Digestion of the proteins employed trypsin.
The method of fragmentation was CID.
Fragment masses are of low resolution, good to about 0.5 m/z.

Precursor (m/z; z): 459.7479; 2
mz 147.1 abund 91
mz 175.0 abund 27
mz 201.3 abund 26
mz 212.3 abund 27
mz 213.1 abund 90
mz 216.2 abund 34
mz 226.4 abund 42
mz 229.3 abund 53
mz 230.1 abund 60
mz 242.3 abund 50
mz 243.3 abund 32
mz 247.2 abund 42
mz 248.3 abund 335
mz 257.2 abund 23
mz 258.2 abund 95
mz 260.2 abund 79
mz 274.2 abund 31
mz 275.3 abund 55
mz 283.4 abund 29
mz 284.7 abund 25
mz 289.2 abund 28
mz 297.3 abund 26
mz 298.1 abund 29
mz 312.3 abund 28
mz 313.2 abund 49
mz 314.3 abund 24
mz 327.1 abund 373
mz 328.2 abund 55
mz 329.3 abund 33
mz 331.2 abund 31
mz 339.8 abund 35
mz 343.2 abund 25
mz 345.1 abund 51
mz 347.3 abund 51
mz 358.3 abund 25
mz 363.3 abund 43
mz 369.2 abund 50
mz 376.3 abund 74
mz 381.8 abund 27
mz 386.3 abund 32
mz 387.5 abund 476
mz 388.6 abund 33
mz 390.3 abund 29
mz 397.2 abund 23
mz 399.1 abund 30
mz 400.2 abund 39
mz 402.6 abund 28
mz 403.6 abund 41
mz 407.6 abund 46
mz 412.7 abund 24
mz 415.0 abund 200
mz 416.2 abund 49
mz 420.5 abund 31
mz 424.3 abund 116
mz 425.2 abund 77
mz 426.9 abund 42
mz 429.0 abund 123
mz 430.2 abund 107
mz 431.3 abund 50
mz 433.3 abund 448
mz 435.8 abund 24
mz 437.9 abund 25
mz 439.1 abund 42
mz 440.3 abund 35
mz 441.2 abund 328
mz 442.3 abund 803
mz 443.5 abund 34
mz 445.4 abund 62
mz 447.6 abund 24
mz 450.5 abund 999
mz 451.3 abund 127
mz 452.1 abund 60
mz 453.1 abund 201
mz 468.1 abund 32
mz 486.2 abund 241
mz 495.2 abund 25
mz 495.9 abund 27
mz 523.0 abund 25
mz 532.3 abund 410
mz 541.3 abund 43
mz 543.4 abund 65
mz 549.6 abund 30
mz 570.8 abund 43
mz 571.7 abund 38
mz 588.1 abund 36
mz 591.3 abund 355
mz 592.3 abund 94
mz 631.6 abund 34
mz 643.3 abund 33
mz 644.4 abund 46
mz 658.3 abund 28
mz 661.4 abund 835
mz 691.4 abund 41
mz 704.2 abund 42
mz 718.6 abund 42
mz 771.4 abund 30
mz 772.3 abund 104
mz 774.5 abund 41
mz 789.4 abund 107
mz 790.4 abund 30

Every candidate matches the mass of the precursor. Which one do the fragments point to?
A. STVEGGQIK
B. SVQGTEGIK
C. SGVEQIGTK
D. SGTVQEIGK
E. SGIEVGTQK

E: SGIEVGTQK. Count the b and y ions that match: 7 for A, 5 for B, 6 for C, 6 for D and 15 for E.

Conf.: 99%
Interpreted peaks: 147.1 [y1] | 230.1 [a3] | 258.2 [b3] | 369.2 [b4-18] | 376.3 [y3] | 433.3 [y4] | 450.5 [precursor-18(2+)] | 486.2 [b5] | 532.3 [y5] | 643.3 [y6-18] | 661.4 [y6] | 772.3 [b8] | 774.5 [y7]